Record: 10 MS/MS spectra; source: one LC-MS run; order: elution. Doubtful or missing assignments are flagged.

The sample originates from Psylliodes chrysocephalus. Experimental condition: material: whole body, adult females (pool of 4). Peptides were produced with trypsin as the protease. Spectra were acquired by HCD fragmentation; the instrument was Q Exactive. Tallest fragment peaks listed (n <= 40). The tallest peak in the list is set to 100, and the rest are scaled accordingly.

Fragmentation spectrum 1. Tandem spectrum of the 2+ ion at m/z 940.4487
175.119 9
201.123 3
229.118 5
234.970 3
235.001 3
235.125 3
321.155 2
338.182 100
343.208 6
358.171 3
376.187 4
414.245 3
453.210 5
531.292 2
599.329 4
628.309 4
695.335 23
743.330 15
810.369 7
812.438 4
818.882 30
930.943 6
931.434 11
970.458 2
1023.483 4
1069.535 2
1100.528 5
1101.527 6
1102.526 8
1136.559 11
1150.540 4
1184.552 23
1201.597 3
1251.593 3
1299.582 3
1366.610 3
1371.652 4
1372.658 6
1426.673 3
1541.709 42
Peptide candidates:
1. IENRDDINVDLEDYR at M+1 (prob. 0.99)
Calculated mass: 1877.8755 Da | Share of listed intensity explained: 81% | Taxon: Psylliodes chrysocephalus | Observed mass: 1878.883 Da (M+1 peak)
Fragment assignments: 175.119 [y1], 201.123 [internal DI-CO], 229.118 [internal DI], 321.155 [y2-NH3], 338.182 [y2], 453.210 [y3], 628.309 [b5], 695.335 [y5], 743.330 [b6], 810.369 [y6], 818.882 [y13(2+)], 930.943 [prec-H2O(2+)], 931.434 [prec-NH3(2+)], 970.458 [b8], 1023.483 [y8], 1069.535 [b9], 1136.559 [y9], 1184.552 [b10], 1251.593 [y10], 1366.610 [y11], 1426.673 [b12], 1541.709 [b13]

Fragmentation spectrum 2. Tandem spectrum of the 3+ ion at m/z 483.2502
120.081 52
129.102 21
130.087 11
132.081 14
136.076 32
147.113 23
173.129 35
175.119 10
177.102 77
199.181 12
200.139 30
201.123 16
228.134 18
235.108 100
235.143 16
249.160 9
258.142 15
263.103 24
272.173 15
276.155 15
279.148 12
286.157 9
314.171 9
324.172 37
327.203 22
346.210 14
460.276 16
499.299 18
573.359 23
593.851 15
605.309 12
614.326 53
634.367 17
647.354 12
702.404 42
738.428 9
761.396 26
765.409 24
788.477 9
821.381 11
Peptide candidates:
1. NIVWISEC[Carbamidomethyl]VAQK at M+1 (prob. 0.90)
Calculated mass: 1445.7337 Da | Share of listed intensity explained: 19% | Taxon: Psylliodes chrysocephalus | Observed mass: 1446.729 Da (M+1 peak)
Fragment assignments: 129.102 [y1-H2O], 130.087 [y1-NH3], 147.113 [y1], 200.139 [a2], 228.134 [b2], 258.142 [y2-NH3], 327.203 [b3], 346.210 [y3], 605.309 [y5], 821.381 [y7]

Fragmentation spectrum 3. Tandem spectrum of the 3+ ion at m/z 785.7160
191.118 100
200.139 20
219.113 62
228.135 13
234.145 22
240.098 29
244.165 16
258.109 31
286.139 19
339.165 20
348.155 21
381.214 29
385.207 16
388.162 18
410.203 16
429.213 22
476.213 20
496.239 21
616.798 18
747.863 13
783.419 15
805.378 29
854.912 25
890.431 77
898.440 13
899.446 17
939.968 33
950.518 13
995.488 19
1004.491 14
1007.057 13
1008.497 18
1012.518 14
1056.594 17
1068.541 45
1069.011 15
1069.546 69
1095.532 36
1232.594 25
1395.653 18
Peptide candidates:
1. AFEQVAVDVYHSGVENIDFSK at M+1 (prob. 0.99)
Calculated mass: 2353.1226 Da | Share of listed intensity explained: 70% | Taxon: Psylliodes chrysocephalus | Observed mass: 2354.126 Da (M+1 peak)
Fragment assignments: 191.118 [a2], 200.139 [internal QV-CO], 219.113 [b2], 228.135 [internal QV], 234.145 [y2], 240.098 [internal EQ-H2O], 258.109 [internal EQ], 286.139 [internal AVD], 348.155 [b3], 381.214 [y3], 385.207 [internal VAVD], 388.162 [internal YHS], 476.213 [b4], 496.239 [y4], 616.798 [y11(2+)], 747.863 [y13(2+)], 805.378 [y14(2+)], 854.912 [y15(2+)], 890.431 [y16(2+)], 939.968 [y17(2+)], 995.488 [y18-NH3(2+)], 1008.497 [y9], 1095.532 [y10], 1232.594 [y11], 1395.653 [y12]

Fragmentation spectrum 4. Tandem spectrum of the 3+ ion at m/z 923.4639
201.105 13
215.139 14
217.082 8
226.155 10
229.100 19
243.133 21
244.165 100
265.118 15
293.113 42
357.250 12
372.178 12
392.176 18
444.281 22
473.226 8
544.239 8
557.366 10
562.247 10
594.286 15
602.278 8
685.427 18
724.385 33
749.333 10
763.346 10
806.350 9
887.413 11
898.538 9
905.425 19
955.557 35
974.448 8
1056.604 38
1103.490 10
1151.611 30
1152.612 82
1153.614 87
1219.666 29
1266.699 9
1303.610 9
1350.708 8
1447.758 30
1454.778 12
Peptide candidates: not identified
Observed mass: 2767.370 Da

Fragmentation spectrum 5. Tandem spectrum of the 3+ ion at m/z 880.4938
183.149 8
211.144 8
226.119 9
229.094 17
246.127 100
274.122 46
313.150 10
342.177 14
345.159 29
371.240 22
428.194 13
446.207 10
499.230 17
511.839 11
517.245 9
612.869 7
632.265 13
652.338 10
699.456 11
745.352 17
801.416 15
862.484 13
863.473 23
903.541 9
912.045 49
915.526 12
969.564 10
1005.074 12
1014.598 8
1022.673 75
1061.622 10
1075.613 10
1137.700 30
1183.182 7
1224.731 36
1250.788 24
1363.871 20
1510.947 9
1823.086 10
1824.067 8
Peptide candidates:
1. C[Carbamidomethyl]IATALADPNTFLLDPLLSLKPVR at M+1 (prob. 0.99)
Calculated mass: 2637.4564 Da | Share of listed intensity explained: 72% | Taxon: Psylliodes chrysocephalus | Observed mass: 2638.460 Da (M+1 peak)
Fragment assignments: 183.149 [internal PL-CO], 211.144 [internal PL], 246.127 [a2], 274.122 [b2], 313.150 [internal PNT], 345.159 [b3], 371.240 [y3], 428.194 [b4-H2O], 446.207 [b4], 499.230 [b5-H2O], 511.839 [y9(2+)], 517.245 [b5], 699.456 [y6], 903.541 [y16-NH3(2+)], 912.045 [y16(2+)], 969.564 [y17(2+)], 1005.074 [y18(2+)], 1022.673 [y9], 1061.622 [y19(2+)], 1137.700 [y10], 1183.182 [y22(2+)], 1250.788 [y11], 1363.871 [y12], 1510.947 [y13], 1823.086 [y16]

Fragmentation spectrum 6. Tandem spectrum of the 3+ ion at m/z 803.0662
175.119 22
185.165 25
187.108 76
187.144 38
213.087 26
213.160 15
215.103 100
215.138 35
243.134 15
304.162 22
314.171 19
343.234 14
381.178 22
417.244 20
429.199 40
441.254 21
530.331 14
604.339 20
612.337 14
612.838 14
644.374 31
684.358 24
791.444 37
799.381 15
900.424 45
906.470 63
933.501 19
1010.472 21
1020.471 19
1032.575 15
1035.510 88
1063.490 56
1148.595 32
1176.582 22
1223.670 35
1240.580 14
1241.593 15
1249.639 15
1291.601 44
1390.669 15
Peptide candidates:
1. VLGPLDDNEGFTLEDFNLLER at M+1 (prob. 0.99)
Calculated mass: 2405.1751 Da | Share of listed intensity explained: 38% | Taxon: Psylliodes chrysocephalus | Observed mass: 2406.177 Da (M+1 peak)
Fragment assignments: 175.119 [y1], 185.165 [a2], 213.160 [b2], 304.162 [y2], 417.244 [y3], 530.331 [y4], 644.374 [y5], 791.444 [y6], 906.470 [y7], 1010.472 [b10], 1020.471 [y17(2+)], 1035.510 [y8], 1148.595 [y9], 1240.580 [b12-H2O], 1241.593 [b12-H2O+i], 1249.639 [y10]

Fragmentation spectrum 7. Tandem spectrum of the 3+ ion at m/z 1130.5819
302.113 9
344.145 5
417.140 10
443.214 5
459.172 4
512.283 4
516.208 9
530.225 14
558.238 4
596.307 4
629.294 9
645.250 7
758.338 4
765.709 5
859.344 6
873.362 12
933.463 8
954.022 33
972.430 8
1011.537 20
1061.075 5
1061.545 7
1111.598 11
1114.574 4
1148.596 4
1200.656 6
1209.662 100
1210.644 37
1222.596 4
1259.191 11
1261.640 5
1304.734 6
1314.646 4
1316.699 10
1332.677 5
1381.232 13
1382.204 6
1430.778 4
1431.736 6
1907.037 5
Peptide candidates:
1. IDWDVEDVPVTVN[Deamidated]GLGFIDRPLAATVSNTFK (prob. 0.90)
Calculated mass: 3388.7191 Da | Share of listed intensity explained: 73% | Taxon: Psylliodes chrysocephalus | Observed mass: 3388.724 Da
Fragment assignments: 302.113 [internal DW], 344.145 [internal DVE], 417.140 [internal DWD], 443.214 [internal VEDV], 459.172 [internal DVED], 516.208 [internal DWDV], 530.225 [b4], 596.307 [y5], 629.294 [b5], 758.338 [b6], 873.362 [b7], 954.022 [y18(2+)], 972.430 [b8], 1011.537 [y19(2+)], 1061.075 [y20(2+)], 1111.598 [y21(2+)], 1200.656 [y23-H2O(2+)], 1209.662 [y23(2+)], 1259.191 [y24(2+)], 1304.734 [y12], 1316.699 [y25(2+)], 1381.232 [y26(2+)], 1430.778 [y27(2+)], 1907.037 [y18]

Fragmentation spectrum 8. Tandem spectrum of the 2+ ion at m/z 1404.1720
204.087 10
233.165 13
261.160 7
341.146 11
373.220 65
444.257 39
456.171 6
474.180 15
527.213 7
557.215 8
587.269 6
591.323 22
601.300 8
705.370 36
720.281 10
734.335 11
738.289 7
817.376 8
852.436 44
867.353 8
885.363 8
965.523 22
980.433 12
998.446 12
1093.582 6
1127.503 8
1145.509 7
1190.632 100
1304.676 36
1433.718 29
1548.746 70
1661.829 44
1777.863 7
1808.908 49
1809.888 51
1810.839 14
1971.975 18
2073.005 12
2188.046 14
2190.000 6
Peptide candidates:
1. FLN[Deamidated]GSVDTYFIDENPQLFNFAPTR at M+1 (prob. 0.90)
Calculated mass: 2805.3286 Da | Share of listed intensity explained: 83% | Taxon: Psylliodes chrysocephalus | Observed mass: 2806.329 Da (M+1 peak)
Fragment assignments: 233.165 [a2], 261.160 [b2], 341.146 [internal ENP], 373.220 [y3], 444.257 [y4], 456.171 [internal DENP], 527.213 [internal DTYF], 591.323 [y5], 601.300 [b6-H2O], 705.370 [y6], 734.335 [b7], 817.376 [b8-H2O], 852.436 [y7], 965.523 [y8], 980.433 [b9-H2O], 998.446 [b9], 1093.582 [y9], 1127.503 [b10-H2O], 1145.509 [b10], 1190.632 [y10], 1304.676 [y11], 1433.718 [y12], 1548.746 [y13], 1661.829 [y14], 1808.908 [y15], 1971.975 [y16], 2073.005 [y17], 2188.046 [y18]

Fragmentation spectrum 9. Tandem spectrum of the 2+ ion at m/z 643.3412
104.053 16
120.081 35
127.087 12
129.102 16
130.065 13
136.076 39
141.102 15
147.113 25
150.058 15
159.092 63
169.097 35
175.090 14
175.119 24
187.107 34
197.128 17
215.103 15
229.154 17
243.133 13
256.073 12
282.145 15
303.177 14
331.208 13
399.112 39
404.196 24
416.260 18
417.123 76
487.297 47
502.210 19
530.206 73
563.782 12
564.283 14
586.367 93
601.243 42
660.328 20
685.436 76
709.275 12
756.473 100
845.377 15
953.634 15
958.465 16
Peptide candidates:
1. C[Pyro-carbamidomethyl]SWLAVVALQR (prob. 0.70)
Observed mass: 1284.668 Da
Fragment assignments: 159.092 [Imm-W], 175.119 [y1], 303.177 [y2], 399.112 [b3-H2O], 416.260 [y3], 417.123 [b3], 487.297 [y4], 502.210 [a4], 530.206 [b4], 586.367 [y5], 601.243 [b5], 685.436 [y6], 756.473 [y7]

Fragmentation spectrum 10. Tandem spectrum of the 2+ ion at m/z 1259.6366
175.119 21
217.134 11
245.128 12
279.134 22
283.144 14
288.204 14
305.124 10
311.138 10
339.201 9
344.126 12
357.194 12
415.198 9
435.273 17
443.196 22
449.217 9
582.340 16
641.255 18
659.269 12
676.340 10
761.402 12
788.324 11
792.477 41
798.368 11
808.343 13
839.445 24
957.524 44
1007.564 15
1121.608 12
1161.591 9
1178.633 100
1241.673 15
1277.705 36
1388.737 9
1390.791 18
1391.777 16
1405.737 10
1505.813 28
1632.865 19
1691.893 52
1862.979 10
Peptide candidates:
1. FYTEDGIWDLVGNNTPIFFIR at M+1 (prob. 0.90)
Calculated mass: 2516.2376 Da | Share of listed intensity explained: 54% | Taxon: Psylliodes chrysocephalus | Observed mass: 2517.259 Da (M+1 peak)
Fragment assignments: 175.119 [y1], 283.144 [a2], 288.204 [y2], 311.138 [b2], 357.194 [internal GIW], 415.198 [internal IWD], 435.273 [y3], 582.340 [y4], 792.477 [y6], 1007.564 [y8], 1121.608 [y9], 1178.633 [y10], 1277.705 [y11], 1390.791 [y12], 1505.813 [y13], 1691.893 [y14]